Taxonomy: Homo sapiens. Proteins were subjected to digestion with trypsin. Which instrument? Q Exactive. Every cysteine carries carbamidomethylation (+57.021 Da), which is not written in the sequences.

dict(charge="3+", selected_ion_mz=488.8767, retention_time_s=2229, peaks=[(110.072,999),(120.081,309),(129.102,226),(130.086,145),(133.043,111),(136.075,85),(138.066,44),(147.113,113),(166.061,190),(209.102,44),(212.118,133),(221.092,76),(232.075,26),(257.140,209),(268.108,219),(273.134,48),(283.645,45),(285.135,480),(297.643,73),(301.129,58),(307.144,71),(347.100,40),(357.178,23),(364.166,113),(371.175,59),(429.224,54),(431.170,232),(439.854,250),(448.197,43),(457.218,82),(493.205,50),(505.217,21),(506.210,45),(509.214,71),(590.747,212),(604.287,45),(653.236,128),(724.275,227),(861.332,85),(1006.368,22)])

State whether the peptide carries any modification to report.
The answer is no.

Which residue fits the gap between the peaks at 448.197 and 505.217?
Measured gap 57.020 versus residue mass 57.021: a match to glycine (G).

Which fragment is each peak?
147.113 [y1 +K], 307.144 [y2 +C], 364.166 [y3 +G], 493.205 [y4 +E], 653.236 [y5 +C], 724.275 [y6 +A], 861.332 [y7 +H], 431.170 [y7^2], 509.214 [y9^2 +GV], 590.747 [y10^2 +Y], 439.854 [y11^3 +H], 285.135 [b2 +FH], 448.197 [b3 +Y], 505.217 [b4 +G], 604.287 [b5 +V], 371.175 [b6^2 +H], 129.102 [y1-H2O], 130.086 [y1-NH3], 257.140 [a2], 209.102 [internal-HA], 221.092 [internal-YG], 232.075 [internal-AC], 273.134 [internal-HY-CO], 301.129 [internal-HY], 347.100 [internal-CEG], 457.218 [internal-HYGV], 110.072 [Imm-H], 120.081 [Imm-F], 133.043 [Imm-C(cam)], 136.075 [Imm-Y]

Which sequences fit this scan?
FHYGVHACEGCK
Confidence: 0.99